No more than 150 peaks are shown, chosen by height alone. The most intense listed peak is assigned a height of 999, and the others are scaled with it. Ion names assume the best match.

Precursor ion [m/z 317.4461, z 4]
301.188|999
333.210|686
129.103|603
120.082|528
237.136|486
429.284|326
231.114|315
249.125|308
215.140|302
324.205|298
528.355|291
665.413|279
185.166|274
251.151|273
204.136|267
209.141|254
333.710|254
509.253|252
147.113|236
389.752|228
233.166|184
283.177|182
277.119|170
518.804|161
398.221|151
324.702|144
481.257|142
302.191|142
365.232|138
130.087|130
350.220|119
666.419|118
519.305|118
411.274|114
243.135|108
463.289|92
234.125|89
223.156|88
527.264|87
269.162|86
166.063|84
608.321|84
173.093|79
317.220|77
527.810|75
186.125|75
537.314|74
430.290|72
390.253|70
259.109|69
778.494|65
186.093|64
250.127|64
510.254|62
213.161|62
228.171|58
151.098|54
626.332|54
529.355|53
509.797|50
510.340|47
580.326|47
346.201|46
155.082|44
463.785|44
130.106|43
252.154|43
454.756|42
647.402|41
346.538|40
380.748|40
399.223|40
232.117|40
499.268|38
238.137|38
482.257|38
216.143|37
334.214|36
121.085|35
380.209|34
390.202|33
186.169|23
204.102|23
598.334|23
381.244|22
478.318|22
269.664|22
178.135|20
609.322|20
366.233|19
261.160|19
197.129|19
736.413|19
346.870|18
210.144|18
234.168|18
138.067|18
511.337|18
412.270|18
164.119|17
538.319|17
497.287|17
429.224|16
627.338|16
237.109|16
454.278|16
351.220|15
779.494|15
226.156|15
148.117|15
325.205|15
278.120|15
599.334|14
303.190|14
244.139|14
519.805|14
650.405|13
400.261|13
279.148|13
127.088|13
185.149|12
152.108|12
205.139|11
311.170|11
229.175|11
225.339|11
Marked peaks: 147.11 is y1 +K | 204.14 is y2 +G | 301.19 is y3 +P | 151.10 is y3++ | 429.28 is y4 +K | 528.36 is y5 +V | 665.41 is y6 +H | 333.21 is y6++ | 778.49 is y7 +L | 389.75 is y7++ | 463.29 is y8++ +F | 527.81 is y9++ +E | 213.16 is b2 +VL | 129.10 is y1-H2O | 130.09 is y1-NH3 | 186.13 is y2-H2O | 283.18 is y3-H2O | 411.27 is y4-H2O | 324.70 is y6-NH3++ | 381.24 is y7-NH3++ | 518.80 is y9-H2O++ | 185.17 is a2 | 127.09 is internal-PG-CO | 155.08 is internal-PG | 209.14 is internal-HV-CO | 215.14 is internal-LE-CO | 223.16 is internal-LH-CO | 226.16 is internal-KP | 228.17 is internal-VK | 233.17 is internal-FL-CO | 237.14 is internal-HV | 243.14 is internal-LE | 249.13 is internal-EF-CO | 251.15 is internal-LH | 259.11 is internal-EF-H2O | 261.16 is internal-FL | 277.12 is internal-EF | 350.22 is internal-LHV | 365.23 is internal-HVK | 390.20 is internal-LEF | 398.22 is internal-FLH | 478.32 is internal-LHVK | 497.29 is internal-FLHV | 527.26 is internal-EFLH | 120.08 is imm. F | 121.09 is imm. F iso1 | 130.11 is y1-H2O iso1 | 148.12 is y1 iso1 | 186.17 is a2 iso1 | 205.14 is y2 iso1 | 210.14 is internal-HV-CO iso1 | 216.14 is internal-LE-CO iso1 | 229.18 is internal-VK iso1 | 234.17 is internal-FL-CO iso1 | 238.14 is internal-HV iso1 | 244.14 is internal-LE iso1 | 250.13 is internal-EF-CO iso1 | 252.15 is internal-LH iso1 | 278.12 is internal-EF iso1 | 302.19 is y3 iso1 | 325.21 is y6-NH3++ iso1 | 333.71 is y6++ iso1 | 334.21 is y6++ iso2 | 351.22 is internal-LHV iso1 | 366.23 is internal-HVK iso1 | 390.25 is y7++ iso1 | 399.22 is internal-FLH iso1 | 430.29 is y4 iso1 | 519.31 is y9-H2O++ iso1 | 519.81 is y9-H2O++ iso2 | 529.36 is y5 iso1 | 666.42 is y6 iso1 | 779.49 is y7 iso1
Best match: VLEFLHVKPGK
Match confidence: near certain
Mods: none | Chemical formula: C61H99N15O14 | Calculated mass: 1265.7496 Da | Precursor error: +4.5 ppm | Explained intensity: 79% | Backbone bonds with an ion: 9 of 10 | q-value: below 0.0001 | Observed mass: 1265.755 Da

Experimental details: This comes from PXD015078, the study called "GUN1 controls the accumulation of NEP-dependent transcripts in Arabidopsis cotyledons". Organism(s): Arabidopsis thaliana. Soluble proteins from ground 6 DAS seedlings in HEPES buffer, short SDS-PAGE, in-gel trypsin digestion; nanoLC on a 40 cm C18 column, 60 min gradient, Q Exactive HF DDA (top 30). The sample: strain: Col-0; genotype: wild type; material: seedlings (cotyledons); treatment: none (no lincomycin); time: 6 days after sowing; extract: soluble protein fraction. The peptides result from digestion with trypsin.